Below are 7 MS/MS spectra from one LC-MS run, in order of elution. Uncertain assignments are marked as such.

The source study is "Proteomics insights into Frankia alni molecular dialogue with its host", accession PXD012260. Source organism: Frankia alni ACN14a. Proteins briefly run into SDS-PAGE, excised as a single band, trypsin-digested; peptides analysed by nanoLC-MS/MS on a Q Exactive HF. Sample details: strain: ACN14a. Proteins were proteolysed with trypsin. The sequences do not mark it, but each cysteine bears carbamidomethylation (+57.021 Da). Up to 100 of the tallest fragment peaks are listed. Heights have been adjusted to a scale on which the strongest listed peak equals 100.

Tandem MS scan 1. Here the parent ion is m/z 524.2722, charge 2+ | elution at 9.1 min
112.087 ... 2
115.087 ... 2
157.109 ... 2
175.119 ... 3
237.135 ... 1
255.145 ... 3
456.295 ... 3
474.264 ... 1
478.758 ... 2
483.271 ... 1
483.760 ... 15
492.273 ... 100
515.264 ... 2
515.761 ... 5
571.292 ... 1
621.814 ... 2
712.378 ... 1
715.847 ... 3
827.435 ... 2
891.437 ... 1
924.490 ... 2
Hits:
1. RASLGGSM[Oxidation]PR	tentative
Fragment annotation: 175.12 -> y1; 891.44 -> y9; 157.11 -> y1-H2O; 255.15 -> y2-NH3; 827.44 -> y9-CH4SO; 712.38 -> b8-CH4SO; 492.27 -> prec-CH4SO++; 515.26 -> prec-H2O++; 515.76 -> prec-NH3++; 112.09 -> Imm-R-NH3

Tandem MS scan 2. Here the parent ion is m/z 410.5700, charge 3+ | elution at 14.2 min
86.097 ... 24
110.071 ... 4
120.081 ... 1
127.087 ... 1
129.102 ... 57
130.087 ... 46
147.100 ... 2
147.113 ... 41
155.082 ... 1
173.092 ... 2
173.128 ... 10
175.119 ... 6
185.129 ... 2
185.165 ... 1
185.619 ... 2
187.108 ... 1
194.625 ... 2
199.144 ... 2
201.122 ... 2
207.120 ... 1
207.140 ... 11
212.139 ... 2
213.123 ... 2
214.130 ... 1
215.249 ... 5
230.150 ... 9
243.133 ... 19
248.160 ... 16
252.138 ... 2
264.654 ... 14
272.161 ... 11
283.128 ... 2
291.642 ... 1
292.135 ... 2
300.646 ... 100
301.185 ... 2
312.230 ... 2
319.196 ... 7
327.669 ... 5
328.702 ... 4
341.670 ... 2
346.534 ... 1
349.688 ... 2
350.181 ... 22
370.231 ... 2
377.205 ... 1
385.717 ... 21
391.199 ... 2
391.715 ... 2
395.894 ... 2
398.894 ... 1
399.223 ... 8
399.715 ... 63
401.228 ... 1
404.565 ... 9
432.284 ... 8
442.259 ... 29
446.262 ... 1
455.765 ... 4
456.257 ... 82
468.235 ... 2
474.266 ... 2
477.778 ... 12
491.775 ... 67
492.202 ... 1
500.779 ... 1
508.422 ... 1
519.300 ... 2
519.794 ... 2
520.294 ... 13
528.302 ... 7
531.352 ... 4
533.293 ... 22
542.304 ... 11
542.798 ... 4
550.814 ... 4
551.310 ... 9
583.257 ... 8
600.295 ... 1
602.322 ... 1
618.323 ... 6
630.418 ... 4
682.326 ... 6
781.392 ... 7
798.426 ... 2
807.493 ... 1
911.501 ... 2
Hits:
1. GRRDDVVLATK	firm
Precursor mass error: -0.5 ppm
Fragment annotation: 147.11 -> y1; 248.16 -> y2; 319.20 -> y3; 432.28 -> y4; 531.35 -> y5; 630.42 -> y6; 214.13 -> b2; 370.23 -> b3; 185.62 -> b3++; 243.13 -> b4++; 300.65 -> b5++; 350.18 -> b6++; 798.43 -> b7; 399.72 -> b7++; 911.50 -> b8; 456.26 -> b8++; 491.78 -> b9++; 542.30 -> b10++; 129.10 -> y1-H2O; 130.09 -> y1-NH3; 230.15 -> y2-H2O; 301.19 -> y3-H2O; 468.24 -> b4-NH3; 583.26 -> b5-NH3; 291.64 -> b5-H2O++; 292.14 -> b5-NH3++; 682.33 -> b6-NH3; 341.67 -> b6-NH3++; 781.39 -> b7-NH3; 391.20 -> b7-NH3++; 533.29 -> b10-H2O++; 404.57 -> prec-H2O+++; 155.08 -> AT-H2O internal; 173.09 -> AT internal; 185.13 -> LA internal; 199.14 -> VV internal; 312.23 -> VVL internal; 86.10 -> Imm-L/I

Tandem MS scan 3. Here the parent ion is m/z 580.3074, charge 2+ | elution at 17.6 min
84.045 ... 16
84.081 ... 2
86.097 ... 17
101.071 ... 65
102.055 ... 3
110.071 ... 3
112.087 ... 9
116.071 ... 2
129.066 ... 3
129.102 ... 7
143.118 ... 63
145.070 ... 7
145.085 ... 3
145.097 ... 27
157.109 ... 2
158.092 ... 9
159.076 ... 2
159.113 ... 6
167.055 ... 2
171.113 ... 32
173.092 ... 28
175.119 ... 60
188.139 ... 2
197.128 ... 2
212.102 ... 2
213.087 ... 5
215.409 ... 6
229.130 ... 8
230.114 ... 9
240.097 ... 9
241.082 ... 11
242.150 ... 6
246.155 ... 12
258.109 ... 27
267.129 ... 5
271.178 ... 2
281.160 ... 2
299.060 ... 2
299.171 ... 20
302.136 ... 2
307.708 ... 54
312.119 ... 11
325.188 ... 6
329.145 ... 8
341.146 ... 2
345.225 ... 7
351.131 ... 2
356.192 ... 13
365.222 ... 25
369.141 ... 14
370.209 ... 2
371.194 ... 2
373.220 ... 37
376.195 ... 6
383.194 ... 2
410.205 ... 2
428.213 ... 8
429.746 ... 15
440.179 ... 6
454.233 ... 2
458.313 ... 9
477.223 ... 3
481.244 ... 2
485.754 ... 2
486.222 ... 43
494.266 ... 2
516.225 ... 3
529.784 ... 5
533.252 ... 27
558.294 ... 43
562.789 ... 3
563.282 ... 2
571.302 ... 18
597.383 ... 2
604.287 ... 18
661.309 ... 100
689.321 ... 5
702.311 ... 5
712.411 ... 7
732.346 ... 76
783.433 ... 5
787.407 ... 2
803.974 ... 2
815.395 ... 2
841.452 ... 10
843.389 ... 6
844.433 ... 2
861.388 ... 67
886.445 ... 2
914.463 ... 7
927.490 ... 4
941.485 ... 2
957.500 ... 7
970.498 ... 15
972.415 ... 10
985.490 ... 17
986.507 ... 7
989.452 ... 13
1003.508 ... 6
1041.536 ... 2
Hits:
1. TAEEDRLVAR	firm
Precursor mass error: +0.8 ppm
Fragment annotation: 175.12 -> y1; 246.16 -> y2; 345.23 -> y3; 458.31 -> y4; 307.71 -> y5++; 365.22 -> y6++; 429.75 -> y7++; 494.27 -> y8++; 529.78 -> y9++; 173.09 -> b2; 302.14 -> b3; 702.31 -> b6; 815.40 -> b7; 914.46 -> b8; 985.49 -> b9; 157.11 -> y1-H2O; 158.09 -> y1-NH3; 229.13 -> y2-NH3; 597.38 -> y5-NH3; 712.41 -> y6-NH3; 841.45 -> y7-NH3; 970.50 -> y8-NH3; 485.75 -> y8-NH3++; 1041.54 -> y9-NH3; 145.10 -> a2; 957.50 -> a9; 571.30 -> prec-H2O++; 84.05 -> Imm-E-H2O; 86.10 -> Imm-L/I; 102.06 -> Imm-E; 112.09 -> Imm-R-NH3
Probably mixed in: GLQEAGACPTR, charge 2, m/z 580.28; its peaks: 171.11 -> b2; 299.17 -> b3; 373.22 -> y3; 428.21 -> b4; 533.25 -> y4; 604.29 -> y5; 661.31 -> y6; 732.35 -> y7; 861.39 -> y8; 989.45 -> y9

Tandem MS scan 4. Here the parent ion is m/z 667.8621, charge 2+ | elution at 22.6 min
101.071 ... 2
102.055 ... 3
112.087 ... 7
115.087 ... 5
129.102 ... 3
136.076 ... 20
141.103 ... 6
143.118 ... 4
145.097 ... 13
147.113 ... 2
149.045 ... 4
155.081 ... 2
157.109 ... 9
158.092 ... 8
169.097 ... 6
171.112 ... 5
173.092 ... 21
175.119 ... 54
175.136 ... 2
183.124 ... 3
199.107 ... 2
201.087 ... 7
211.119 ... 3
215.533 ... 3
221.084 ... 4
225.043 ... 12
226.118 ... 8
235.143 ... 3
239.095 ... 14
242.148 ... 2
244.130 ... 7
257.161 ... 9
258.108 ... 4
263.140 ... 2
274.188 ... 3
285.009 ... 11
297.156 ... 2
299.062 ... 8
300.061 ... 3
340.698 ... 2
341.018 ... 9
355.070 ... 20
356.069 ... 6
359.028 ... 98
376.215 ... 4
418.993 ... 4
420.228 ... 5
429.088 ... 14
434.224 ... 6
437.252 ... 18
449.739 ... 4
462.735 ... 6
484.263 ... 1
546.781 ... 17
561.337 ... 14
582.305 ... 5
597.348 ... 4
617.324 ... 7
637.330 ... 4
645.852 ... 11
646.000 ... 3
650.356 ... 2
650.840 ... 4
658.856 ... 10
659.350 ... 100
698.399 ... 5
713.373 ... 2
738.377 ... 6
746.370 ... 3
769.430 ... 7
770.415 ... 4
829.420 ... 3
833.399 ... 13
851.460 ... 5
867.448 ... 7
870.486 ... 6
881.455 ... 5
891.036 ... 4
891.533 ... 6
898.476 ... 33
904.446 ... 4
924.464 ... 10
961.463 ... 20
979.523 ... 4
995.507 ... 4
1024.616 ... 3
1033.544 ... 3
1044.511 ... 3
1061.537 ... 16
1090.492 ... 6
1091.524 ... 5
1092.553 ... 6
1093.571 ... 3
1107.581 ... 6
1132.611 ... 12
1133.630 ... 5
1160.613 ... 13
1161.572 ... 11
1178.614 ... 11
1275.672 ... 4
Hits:
1. RAQQLTAEYVR	firm
Precursor mass error: -0.4 ppm
Fragment annotation: 175.12 -> y1; 274.19 -> y2; 437.25 -> y3; 637.33 -> y5; 738.38 -> y6; 851.46 -> y7; 979.52 -> y8; 1107.58 -> y9; 1178.61 -> y10; 484.26 -> b4; 597.35 -> b5; 698.40 -> b6; 769.43 -> b7; 898.48 -> b8; 449.74 -> b8++; 1061.54 -> b9; 1160.61 -> b10; 157.11 -> y1-H2O; 158.09 -> y1-NH3; 257.16 -> y2-NH3; 420.23 -> y3-NH3; 211.12 -> b2-NH3; 340.70 -> b6-H2O++; 376.22 -> b7-H2O++; 881.46 -> b8-NH3; 1044.51 -> b9-NH3; 870.49 -> a8; 1033.54 -> a9; 1132.61 -> a10; 658.86 -> prec-H2O++; 659.35 -> prec-NH3++; 145.10 -> TA-CO internal; 155.08 -> TA-H2O internal; 173.09 -> TA internal; 201.09 -> AE internal; 235.14 -> YV-CO internal; 263.14 -> YV internal; 101.07 -> Imm-Q; 102.06 -> Imm-E; 112.09 -> Imm-R-NH3; 136.08 -> Imm-Y
Probably mixed in: GIAPAGPGGPQQAGR, charge 2, m/z 667.35; its peaks: 171.11 -> b2; 242.15 -> b3; 713.37 -> y7; 867.45 -> y9; 924.46 -> y10; 995.51 -> y11; 1092.55 -> y12

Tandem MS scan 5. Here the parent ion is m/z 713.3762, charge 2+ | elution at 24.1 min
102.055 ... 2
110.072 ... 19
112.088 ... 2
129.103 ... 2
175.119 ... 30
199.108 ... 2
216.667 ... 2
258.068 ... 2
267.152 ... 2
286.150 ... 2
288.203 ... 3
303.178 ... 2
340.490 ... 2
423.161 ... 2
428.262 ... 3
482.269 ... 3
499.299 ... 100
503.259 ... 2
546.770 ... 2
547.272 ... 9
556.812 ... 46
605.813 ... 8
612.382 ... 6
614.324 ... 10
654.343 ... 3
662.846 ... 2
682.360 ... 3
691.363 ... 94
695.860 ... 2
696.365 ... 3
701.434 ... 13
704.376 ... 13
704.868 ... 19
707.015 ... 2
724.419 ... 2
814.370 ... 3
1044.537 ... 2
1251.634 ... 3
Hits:
1. TPDDGATRLPVQR	firm
Precursor mass error: +0.5 ppm
Fragment annotation: 175.12 -> y1; 303.18 -> y2; 499.30 -> y4; 612.38 -> y5; 556.81 -> y10++; 614.32 -> y11++; 662.85 -> y12++; 199.11 -> b2; 814.37 -> b8; 1251.63 -> b12; 286.15 -> y2-NH3; 482.27 -> y4-NH3; 605.81 -> y11-NH3++; 654.34 -> y12-NH3++; 704.38 -> prec-H2O++; 704.87 -> prec-NH3++; 112.09 -> Imm-R-NH3

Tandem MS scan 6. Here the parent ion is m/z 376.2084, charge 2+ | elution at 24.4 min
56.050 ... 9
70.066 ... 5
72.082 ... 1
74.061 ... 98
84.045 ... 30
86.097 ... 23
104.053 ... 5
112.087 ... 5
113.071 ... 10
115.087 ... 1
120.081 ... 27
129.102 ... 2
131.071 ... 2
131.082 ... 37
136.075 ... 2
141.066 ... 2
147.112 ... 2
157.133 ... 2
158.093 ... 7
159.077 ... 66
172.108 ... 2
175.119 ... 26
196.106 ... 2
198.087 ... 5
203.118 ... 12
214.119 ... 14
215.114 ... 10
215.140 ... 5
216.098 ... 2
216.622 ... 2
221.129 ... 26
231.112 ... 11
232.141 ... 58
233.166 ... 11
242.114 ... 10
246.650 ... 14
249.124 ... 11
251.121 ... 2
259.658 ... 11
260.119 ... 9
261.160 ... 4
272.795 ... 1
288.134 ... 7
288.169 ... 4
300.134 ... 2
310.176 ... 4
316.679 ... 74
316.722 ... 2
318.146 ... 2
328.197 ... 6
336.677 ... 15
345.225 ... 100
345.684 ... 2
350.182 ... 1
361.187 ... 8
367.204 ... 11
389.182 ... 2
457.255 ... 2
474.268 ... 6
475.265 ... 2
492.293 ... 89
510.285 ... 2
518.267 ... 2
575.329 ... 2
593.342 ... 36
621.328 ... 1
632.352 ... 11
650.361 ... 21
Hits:
1. TGTFIGR	firm
Precursor mass error: -0.3 ppm
Fragment annotation: 175.12 -> y1; 232.14 -> y2; 345.23 -> y3; 492.29 -> y4; 246.65 -> y4++; 593.34 -> y5; 650.36 -> y6; 159.08 -> b2; 158.09 -> y1-NH3; 215.11 -> y2-NH3; 328.20 -> y3-NH3; 475.27 -> y4-NH3; 575.33 -> y5-H2O; 288.17 -> y5-H2O++; 632.35 -> y6-H2O; 316.68 -> y6-H2O++; 141.07 -> b2-H2O; 242.11 -> b3-H2O; 389.18 -> b4-H2O; 74.06 -> a1; 131.08 -> a2; 367.20 -> prec-H2O++; 221.13 -> TF-CO internal; 231.11 -> TF-H2O internal; 233.17 -> FI-CO internal; 249.12 -> TF internal; 261.16 -> FI internal; 86.10 -> Imm-L/I; 112.09 -> Imm-R-NH3; 120.08 -> Imm-F

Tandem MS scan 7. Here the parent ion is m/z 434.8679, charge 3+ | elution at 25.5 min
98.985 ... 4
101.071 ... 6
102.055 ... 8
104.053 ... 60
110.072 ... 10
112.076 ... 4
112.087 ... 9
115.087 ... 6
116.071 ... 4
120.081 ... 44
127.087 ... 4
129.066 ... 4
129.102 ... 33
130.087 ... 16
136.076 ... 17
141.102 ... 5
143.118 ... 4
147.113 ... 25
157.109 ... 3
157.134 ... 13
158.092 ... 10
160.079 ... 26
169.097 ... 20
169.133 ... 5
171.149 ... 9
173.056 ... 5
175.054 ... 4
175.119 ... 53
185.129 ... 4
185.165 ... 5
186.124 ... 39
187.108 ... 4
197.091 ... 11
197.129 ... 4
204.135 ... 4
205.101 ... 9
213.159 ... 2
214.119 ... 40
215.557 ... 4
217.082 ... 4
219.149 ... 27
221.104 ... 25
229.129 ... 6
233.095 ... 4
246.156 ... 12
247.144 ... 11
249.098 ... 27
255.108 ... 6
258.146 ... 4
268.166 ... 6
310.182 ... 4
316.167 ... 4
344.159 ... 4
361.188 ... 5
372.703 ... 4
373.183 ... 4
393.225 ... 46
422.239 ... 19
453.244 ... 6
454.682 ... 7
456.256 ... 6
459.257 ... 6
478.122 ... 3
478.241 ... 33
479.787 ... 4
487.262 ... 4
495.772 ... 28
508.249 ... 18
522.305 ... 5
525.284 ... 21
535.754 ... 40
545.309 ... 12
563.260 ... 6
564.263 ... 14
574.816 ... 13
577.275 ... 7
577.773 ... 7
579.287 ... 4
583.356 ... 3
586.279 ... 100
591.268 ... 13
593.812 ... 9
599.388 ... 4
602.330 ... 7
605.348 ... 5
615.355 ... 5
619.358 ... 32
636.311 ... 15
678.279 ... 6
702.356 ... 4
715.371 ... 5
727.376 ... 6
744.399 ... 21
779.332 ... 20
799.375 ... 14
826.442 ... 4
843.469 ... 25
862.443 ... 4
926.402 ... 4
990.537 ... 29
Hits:
1. MTDRYGADFAR	firm
Precursor mass error: -0.3 ppm
Fragment annotation: 175.12 -> y1; 246.16 -> y2; 393.23 -> y3; 508.25 -> y4; 579.29 -> y5; 636.31 -> y6; 799.38 -> y7; 478.24 -> y8++; 535.75 -> y9++; 586.28 -> y10++; 233.10 -> b2; 157.11 -> y1-H2O; 158.09 -> y1-NH3; 229.13 -> y2-NH3; 577.28 -> y10-H2O++; 205.10 -> a2; 373.18 -> TDR internal; 104.05 -> Imm-M; 112.09 -> Imm-R-NH3; 120.08 -> Imm-F; 136.08 -> Imm-Y; 577.77 -> y10-H2O++ iso1
Probably mixed in: VNVFVERPSQK, charge 3, m/z 434.91; its peaks: 147.11 -> y1; 214.12 -> b2; 459.26 -> y4; 615.36 -> y5; 744.40 -> y6; 843.47 -> y7; 990.54 -> y8